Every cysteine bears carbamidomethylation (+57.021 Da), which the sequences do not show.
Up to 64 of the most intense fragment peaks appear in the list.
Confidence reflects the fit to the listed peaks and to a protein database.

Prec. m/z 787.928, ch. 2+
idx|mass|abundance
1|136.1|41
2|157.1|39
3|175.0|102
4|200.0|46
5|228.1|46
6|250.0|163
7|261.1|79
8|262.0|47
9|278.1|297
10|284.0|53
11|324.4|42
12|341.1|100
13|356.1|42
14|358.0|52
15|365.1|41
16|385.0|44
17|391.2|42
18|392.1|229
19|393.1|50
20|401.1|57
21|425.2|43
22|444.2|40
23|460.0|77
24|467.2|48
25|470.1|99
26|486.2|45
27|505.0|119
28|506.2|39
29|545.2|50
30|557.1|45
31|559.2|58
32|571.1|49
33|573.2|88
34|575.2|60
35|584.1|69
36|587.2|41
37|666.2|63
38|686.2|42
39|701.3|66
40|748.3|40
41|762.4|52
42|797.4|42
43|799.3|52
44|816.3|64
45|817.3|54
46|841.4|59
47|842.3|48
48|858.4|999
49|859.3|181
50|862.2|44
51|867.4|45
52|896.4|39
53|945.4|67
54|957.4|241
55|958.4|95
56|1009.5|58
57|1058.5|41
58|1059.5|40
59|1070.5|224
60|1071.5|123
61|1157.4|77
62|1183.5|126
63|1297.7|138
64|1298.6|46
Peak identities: 136.1: Y immonium; 157.1: y1-H2O; 175.0: y1; 250.0: a2; 261.1: b2-NH3; 278.1: b2; 392.1: b3; 393.1: b3 isotope; 470.1: y7-H2O(2+); 505.0: b4; 506.2: b4 isotope; 557.1: y4-H2O; 575.2: y4; 797.4: b7-NH3; 858.4: y6; 859.3: y6 isotope; 957.4: y7; 958.4: y7 isotope; 1070.5: y8; 1071.5: y8 isotope; 1183.5: y9; 1297.7: y10; 1298.6: y10 isotope
Proposed sequence: NYNLLVPWWTLR
Assignment confidence: near certain
Calculated monoisotopic mass: 1573.8405 Da; Intensity explained: 62%; Cleavages seen: 7 of 11; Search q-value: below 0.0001; Protein: Nuclease (SNase-like) (Tery_0407, Q119F2); Organism: Trichodesmium erythraeum; Stretches of unproven order: N1-Y2, P7-W8, W9-L11

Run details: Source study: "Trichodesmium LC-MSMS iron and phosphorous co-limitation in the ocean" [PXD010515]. Taxonomy: Trichodesmium erythraeum IMS101. Recorded for this sample: strain: IMS101. Enzymatic digestion was performed using trypsin. Which instrument? Orbitrap Fusion. Fragment masses are of low resolution, good to about 0.5 m/z.